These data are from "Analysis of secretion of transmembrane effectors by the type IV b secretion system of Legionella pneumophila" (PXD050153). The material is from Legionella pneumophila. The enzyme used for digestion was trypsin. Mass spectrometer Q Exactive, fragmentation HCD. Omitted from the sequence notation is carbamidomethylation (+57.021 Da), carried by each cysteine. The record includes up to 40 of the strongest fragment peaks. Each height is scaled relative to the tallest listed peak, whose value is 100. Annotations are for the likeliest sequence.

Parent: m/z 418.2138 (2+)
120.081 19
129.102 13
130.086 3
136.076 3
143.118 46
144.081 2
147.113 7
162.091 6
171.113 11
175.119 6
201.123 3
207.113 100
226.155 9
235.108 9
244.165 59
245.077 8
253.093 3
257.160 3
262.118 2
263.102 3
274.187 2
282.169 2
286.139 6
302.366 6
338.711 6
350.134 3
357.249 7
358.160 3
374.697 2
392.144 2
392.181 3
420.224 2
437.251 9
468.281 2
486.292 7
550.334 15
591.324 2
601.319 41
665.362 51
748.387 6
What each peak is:
y1: 147.113
y2: 244.165
y3: 357.249
y4: 486.292
y5: 601.319
y6: 748.387
y6^2: 374.697
b2: 235.108
b3: 350.134
y1-H2O: 129.102
y1-NH3: 130.086
y2-H2O: 226.155
y4-H2O: 468.281
a2: 207.113
int(DE): 245.077
int(FD): 263.102
int(DEL): 358.160
int(FDE): 392.144
imm. F: 120.081
Best match: SFDELPK (99%)
Modified residues: none; Chemical formula: C38H58N8O13; Explained intensity: 61%; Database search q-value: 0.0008; Protein's organism: Legionella pneumophila; Measured neutral mass: 834.413 Da
Probable co-eluting peptide: AVDIYVR [z=2] - b2 171.113, y1 175.119, y2 274.187, b3 286.139, y3 437.251, y4 550.334, y5 665.362